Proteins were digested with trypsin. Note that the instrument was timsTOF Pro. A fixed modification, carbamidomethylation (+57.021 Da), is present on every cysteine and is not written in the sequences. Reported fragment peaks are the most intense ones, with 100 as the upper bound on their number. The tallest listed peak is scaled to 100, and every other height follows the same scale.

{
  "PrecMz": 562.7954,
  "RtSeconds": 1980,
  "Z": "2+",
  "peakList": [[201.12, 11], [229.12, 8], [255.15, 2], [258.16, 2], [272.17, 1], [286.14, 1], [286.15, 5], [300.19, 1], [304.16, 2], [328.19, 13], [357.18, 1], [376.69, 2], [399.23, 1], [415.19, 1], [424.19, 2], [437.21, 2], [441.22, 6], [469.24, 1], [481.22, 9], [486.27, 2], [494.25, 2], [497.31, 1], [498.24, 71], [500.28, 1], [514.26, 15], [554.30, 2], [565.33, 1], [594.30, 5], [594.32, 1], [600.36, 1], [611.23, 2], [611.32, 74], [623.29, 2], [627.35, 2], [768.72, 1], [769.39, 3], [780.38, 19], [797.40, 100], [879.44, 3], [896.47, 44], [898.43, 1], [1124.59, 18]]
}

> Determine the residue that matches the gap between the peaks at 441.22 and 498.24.
The match is glycine (G): gap 57.02, residue mass 57.02.

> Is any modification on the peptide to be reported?
Nope.

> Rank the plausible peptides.
DIVWLGHER (confident)

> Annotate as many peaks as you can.
797.40 (y6); 611.32 (y5); 498.24 (y4); 896.47 (y7); 780.38 (y6-17); 1124.59 (parent); 514.26 (b4); 328.19 (b3); 201.12 (a2); 481.22 (y4-17); 229.12 (b2); 441.22 (y3); 594.30 (y5-17); 286.15 (y2-18); 879.44 (y7-17); 304.16 (y2); 494.25 (int. WLGH); 486.27 (a4); 437.21 (int. LGHE); 424.19 (y3-17); 627.35 (b5); 300.19 (a3)